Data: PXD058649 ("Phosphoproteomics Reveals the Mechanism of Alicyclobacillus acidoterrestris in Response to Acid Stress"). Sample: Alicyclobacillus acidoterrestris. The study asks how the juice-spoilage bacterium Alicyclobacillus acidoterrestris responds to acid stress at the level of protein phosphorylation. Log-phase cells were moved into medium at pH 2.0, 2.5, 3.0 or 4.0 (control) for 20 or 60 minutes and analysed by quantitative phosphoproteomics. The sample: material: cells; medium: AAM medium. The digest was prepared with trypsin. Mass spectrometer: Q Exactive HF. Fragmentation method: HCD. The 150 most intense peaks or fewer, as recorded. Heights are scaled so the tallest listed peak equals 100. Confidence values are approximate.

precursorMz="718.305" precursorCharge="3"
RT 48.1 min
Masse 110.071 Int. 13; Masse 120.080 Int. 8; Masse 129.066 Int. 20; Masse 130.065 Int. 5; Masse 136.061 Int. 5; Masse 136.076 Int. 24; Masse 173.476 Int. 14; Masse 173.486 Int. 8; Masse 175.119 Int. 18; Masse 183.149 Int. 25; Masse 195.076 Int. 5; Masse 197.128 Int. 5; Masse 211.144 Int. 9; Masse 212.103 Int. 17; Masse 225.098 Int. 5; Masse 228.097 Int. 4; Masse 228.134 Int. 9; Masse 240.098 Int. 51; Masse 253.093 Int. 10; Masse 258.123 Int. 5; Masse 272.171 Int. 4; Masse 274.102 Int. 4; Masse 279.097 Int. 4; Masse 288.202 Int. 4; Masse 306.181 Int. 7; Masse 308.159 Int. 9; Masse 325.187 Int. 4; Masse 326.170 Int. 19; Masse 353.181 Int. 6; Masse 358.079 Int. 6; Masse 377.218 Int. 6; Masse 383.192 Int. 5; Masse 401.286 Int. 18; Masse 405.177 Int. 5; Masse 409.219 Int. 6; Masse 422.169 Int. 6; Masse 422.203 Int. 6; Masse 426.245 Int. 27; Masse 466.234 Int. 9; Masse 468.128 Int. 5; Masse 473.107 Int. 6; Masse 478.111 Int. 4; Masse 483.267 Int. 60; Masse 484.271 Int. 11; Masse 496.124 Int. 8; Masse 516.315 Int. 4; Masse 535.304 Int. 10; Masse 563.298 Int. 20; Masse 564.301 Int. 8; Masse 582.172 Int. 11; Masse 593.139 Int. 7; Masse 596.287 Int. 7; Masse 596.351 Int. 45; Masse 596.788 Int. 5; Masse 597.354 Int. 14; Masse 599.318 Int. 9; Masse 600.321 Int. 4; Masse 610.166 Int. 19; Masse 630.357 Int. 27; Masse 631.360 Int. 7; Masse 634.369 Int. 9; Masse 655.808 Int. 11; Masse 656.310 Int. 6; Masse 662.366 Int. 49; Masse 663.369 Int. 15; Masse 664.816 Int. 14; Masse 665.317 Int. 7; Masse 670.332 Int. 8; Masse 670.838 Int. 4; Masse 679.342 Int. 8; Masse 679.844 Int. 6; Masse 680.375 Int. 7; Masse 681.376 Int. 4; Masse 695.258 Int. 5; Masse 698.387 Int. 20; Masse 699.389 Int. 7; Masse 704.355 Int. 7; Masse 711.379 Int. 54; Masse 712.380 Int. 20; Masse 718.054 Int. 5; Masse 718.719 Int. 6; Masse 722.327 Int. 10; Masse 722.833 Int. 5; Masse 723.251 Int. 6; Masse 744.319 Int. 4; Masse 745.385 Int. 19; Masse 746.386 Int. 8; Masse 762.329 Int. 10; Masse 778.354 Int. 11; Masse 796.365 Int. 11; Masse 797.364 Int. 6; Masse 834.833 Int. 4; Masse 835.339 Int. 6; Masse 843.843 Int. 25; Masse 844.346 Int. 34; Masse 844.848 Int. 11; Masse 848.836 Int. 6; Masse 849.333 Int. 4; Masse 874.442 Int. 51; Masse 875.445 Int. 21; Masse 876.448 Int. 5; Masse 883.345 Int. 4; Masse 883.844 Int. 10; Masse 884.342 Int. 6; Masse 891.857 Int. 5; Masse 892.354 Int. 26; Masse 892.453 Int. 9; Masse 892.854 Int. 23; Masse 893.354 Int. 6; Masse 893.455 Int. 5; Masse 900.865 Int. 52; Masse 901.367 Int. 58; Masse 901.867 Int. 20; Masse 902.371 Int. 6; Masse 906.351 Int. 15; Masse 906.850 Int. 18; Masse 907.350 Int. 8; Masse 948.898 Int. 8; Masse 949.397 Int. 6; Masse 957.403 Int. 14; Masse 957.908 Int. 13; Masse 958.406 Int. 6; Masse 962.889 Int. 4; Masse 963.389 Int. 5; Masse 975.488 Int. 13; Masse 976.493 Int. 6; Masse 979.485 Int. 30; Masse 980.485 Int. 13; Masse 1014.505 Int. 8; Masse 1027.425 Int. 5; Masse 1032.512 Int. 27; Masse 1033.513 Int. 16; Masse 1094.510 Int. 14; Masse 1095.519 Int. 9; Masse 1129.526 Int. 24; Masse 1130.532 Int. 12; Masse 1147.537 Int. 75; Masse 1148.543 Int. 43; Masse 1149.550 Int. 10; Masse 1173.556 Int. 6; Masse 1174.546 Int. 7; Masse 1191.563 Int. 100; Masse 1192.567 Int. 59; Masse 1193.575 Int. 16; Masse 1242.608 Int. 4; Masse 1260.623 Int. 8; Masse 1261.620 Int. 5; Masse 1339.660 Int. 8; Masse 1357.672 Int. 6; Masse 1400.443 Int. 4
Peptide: (pyro)-QQLNY(ph)DHPDSFDNDLLR (almost certain)
PTMs: cyclisation to pyroglutamate on the N-terminus and phosphorylation on Y5
Chemical formula: C90H130N25O35P
Bonds covered: 15 of 16
Organism: Alicyclobacillus acidoterrestris
Observed mass: 2151.893 Da
Order not fixed by the main ion series: Q1-Q2
Annotated peaks: y10 at 1191.563; y10 M+1 at 1192.567; y14^2 M+1 at 901.367; y14^2 at 900.865; y7-H2O at 874.442; b2 at 240.098; y13^2 M+1 at 844.346; y8 at 979.485; y5 at 630.357; y14-NH3^2 at 892.354; y13^2 at 843.843; imm. Y at 136.076; y14-NH3^2 M+1 at 892.854; y7-H2O M+1 at 875.445; y14^2 M+2 at 901.867; int(NY(ph)DH) at 610.166; y6 at 745.385; y3 at 401.286; y1 at 175.119; a2 at 212.103; y10 M+2 at 1193.575; y11^2 at 664.816; y9 at 1094.510; y15^2 at 957.403; imm. H at 110.071; y15^2 M+1 at 957.908; y8 M+1 at 980.485; y13^2 M+2 at 844.848; y11-H2O^2 at 655.808; int(DH) at 253.093; y12^2 at 722.327; y7 at 892.453; y9 M+1 at 1095.519; int(LN) at 228.134; int(Y(ph)DH) at 496.124; y6 M+1 at 746.386; y15-NH3^2 at 948.898; imm. F at 120.080; y10^2 at 596.287; y10-NH3 at 1174.546; y11^2 M+1 at 665.317; y5 M+1 at 631.360; y13-H2O^2 M+1 at 835.339; y15^2 M+2 at 958.406; y11-H2O^2 M+1 at 656.310; int(NY(ph)D) at 473.107; y10-H2O at 1173.556; y14-NH3^2 M+2 at 893.354; b3 at 353.181; int(NY(ph)) at 358.079; y14^2 M+3 at 902.371; y15-NH3^2 M+1 at 949.397; y14-H2O^2 at 891.857; y10^2 M+1 at 596.788; int(DH-CO) at 225.098; y7 M+1 at 893.455; y7-H2O M+2 at 876.448; y12^2 M+1 at 722.833; y4 at 516.315; a3 at 325.187; y13-H2O^2 at 834.833; y2 at 288.202